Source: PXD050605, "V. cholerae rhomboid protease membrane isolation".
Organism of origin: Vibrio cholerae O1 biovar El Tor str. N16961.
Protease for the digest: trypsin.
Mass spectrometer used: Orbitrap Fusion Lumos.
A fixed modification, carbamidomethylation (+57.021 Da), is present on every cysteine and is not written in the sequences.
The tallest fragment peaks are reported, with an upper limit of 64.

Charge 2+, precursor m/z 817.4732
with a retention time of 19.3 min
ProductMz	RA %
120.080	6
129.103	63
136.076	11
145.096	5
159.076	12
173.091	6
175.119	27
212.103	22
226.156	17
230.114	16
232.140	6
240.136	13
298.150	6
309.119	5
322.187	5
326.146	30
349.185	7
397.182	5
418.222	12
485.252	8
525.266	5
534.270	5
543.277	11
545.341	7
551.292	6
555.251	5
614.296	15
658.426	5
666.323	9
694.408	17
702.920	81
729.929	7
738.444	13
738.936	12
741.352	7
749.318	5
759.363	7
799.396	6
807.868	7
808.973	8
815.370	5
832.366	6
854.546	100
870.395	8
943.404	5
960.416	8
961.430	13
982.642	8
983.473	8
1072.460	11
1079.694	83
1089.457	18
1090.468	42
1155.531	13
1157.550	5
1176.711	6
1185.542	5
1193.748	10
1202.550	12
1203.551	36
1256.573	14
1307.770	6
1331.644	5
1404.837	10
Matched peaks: 175.119 (y1 +R), 232.140 (y2 +G), 545.341 (y5 +SII), 658.426 (y6 +I), 854.546 (y8 +PV), 982.642 (y9 +K), 1079.694 (y10 +P), 1193.748 (y11 +N), 1307.770 (y12 +N), 1404.837 (y13 +P), 702.920 (y13^2), 738.444 (y14^2 +A), 159.076 (b2 +SA), 230.114 (b3 +A), 555.251 (b6 +PNN), 1176.711 (y11-17), 694.408 (y13-17^2), 729.929 (y14-17^2), 212.103 (b3-18), 226.156 (PK internal), 240.136 (AAP internal), 326.146 (PNN internal), 397.182 (APNN internal), 551.292 (PNNPK internal)
ID: SAAPNNPKPVISIIGR
Confidence in the match: 0.99
Alternative assignments: none close
PTMs: none; Precursor error: +0.4 ppm; Species: Vibrio cholerae; Order not fixed by the main ion series: S1-A2, P9-V10, S12-I14